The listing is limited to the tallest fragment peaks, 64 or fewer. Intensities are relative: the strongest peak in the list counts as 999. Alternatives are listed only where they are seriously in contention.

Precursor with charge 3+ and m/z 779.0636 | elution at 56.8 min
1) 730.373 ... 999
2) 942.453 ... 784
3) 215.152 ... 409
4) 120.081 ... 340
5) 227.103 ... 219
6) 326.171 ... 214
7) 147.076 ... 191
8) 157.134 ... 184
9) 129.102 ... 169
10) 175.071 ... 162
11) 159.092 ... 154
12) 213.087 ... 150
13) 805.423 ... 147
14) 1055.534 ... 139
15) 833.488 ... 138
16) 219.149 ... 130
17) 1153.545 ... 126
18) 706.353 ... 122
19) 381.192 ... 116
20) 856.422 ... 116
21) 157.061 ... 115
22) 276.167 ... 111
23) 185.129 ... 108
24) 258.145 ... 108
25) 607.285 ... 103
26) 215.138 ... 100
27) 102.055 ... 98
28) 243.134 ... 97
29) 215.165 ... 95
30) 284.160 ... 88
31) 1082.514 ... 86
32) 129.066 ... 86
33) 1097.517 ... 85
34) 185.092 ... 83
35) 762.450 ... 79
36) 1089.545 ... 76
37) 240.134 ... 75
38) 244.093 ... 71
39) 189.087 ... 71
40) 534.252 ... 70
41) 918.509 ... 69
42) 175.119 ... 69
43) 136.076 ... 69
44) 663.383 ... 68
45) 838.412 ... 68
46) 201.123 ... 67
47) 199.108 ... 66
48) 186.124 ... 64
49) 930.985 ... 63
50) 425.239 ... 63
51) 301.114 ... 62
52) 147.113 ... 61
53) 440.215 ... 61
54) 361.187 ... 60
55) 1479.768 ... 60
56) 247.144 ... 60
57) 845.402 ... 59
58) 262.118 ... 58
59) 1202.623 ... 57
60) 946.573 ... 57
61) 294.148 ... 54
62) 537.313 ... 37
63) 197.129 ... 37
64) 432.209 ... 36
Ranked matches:
- TSLSSPPWPEVVLPDPVEETR [very strong]
Modified residues: none; Chemical formula: C105H163N25O35; Calculated mass: 2334.1743 Da; Bond coverage: 10 of 20; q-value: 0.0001; From protein: Large ribosomal subunit protein bL21m (MRPL21, Q7Z2W9); Location: 54-74; Taxon: Homo sapiens; Measured neutral mass: 2334.169 Da
Assigned peaks: 102.055 = immonium E, 159.092 = immonium W, 175.119 = y1+, 189.087 = b2+, 276.167 = y2+, 284.160 = b3-H2O+, 326.171 = internal-PEV, 381.192 = internal-PPW, 425.239 = internal-PEVV, 534.252 = y4+, 607.285 = internal-PPWPE, 706.353 = internal-PPWPEV, 730.373 = y6+, 838.412 = b8-H2O+, 845.402 = y7+, 856.422 = b8+, 942.453 = y8+, 1055.534 = y9+, 1082.514 = b10+, 1479.768 = y13+

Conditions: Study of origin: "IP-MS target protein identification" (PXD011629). The sample: material: SDS-PAGE gel band of immunoprecipitate; treatment: immunoprecipitation with monoclonal antibody; extract: antibody pull-down, in-gel digest. The protease here was trypsin. The technique used to fragment the peptides was HCD.